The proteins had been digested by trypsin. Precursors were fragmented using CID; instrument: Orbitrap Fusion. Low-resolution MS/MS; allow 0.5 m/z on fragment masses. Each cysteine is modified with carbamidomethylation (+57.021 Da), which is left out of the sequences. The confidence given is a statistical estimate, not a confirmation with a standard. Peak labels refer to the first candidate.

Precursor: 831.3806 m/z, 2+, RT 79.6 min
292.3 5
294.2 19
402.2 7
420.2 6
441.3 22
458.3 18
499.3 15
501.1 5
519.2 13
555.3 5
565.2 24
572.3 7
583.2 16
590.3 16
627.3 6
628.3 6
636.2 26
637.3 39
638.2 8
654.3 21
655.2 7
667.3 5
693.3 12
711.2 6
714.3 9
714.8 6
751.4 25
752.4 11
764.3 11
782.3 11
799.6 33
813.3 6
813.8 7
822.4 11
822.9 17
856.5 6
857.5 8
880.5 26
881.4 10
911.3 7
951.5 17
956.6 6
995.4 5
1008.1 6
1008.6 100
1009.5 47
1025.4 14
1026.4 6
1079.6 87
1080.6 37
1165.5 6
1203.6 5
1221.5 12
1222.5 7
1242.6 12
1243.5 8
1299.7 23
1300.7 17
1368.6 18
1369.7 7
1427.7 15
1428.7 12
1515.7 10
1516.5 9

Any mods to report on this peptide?
Yes; oxidation on M2.

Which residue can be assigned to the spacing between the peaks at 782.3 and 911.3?
gap=129.0; residue=glutamate (E); residue mass=129.0

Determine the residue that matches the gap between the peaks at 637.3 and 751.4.
The separation is 114.1, consistent with asparagine (N) at residue mass 114.0.

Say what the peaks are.
y2 +FK: 294.2
y3 +F: 441.3
y5 +PV: 637.3
y6 +N: 751.4
y7 +E: 880.5
y8 +A: 951.5
y9 +G: 1008.6
y10 +A: 1079.6
y11 +Y: 1242.6
y12 +G: 1299.7
y14 +GA: 1427.7
y14²⁺: 714.3
b5: 420.2
b6 +Y: 583.2
b7 +A: 654.3
b8 +G: 711.2
b9 +A: 782.3
b10 +E: 911.3
b11 +N: 1025.4
b13 +PV: 1221.5
b14 +F: 1368.6
b15 +F: 1515.7
b5-H2O: 402.2
b6-H2O: 565.2
b7-H2O: 636.2
b8-H2O: 693.3
b9-H2O: 764.3
b13-H2O: 1203.6
a6: 555.3
parent-H2O²⁺: 822.4
y5+i: 638.2
b7+i: 655.2
y6+i: 752.4
y7+i: 881.4
y9+i: 1009.5
b11+i: 1026.4
y10+i: 1080.6
b13+i: 1222.5
y11+i: 1243.5
y12+i: 1300.7
b14+i: 1369.7
y14+i: 1428.7

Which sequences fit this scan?
- SM(+15.99)GAGYAGAENPVFFK - 0.99

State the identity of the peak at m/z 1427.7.
m/z 1427.7 corresponds to y14, i.e. the last 14 residues (GAGYAGAENPVFFK), charge 1+.